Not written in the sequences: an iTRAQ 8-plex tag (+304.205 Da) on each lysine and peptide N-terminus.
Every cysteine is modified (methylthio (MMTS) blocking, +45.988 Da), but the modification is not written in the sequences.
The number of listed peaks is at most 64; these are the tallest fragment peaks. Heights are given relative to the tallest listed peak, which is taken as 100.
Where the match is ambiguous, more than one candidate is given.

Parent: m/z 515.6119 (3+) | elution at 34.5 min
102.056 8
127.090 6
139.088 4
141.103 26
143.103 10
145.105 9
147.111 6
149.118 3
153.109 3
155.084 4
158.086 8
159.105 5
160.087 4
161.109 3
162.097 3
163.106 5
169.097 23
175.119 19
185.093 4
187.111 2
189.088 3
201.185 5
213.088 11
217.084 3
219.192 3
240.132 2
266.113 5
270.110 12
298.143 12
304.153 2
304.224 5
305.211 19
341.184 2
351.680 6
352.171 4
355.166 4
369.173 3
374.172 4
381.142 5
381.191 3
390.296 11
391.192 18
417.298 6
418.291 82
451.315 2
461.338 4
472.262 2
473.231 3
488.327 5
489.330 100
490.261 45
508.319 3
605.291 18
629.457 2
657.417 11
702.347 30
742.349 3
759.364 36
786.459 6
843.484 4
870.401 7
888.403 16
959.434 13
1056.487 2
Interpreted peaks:
141.103,int. AP-CO
169.097,int. AP
175.119,y1+
185.093,int. PD-CO
213.088,int. PD
240.132,int. APA
305.211,tag ion
351.680,y6++
369.173,int. APAE
374.172,y3-NH3+
390.296,a1+
391.192,y3+
418.291,b1+
461.338,a2+
473.231,y4-NH3+
489.330,b2+
490.261,y4+
605.291,y5+
657.417,b4+
702.347,y6+
742.349,y7-NH3+
759.364,y7+
786.459,b5+
843.484,b6+
870.401,y8-H2O+
888.403,y8+
959.434,y9+
1056.487,y10+
Matches:
1. IAPAEGPDVSER (firm)
Mass error: -0.7 ppm
Matched intensity: 75%
Source protein: Insulin-like growth factor 2 mRNA-binding protein 2 (IGF2BP2, Q9Y6M1)
Position in protein: 463-474
Species: Homo sapiens
Precursor neutral mass: 1543.814 Da
Order not fixed by the main ion series: S10-E11

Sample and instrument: The sample under study is from Homo sapiens. Recorded for this sample: strain: Calu-3; material: cells. Digestion was done with trypsin. The spectra were recorded on TripleTOF 5600.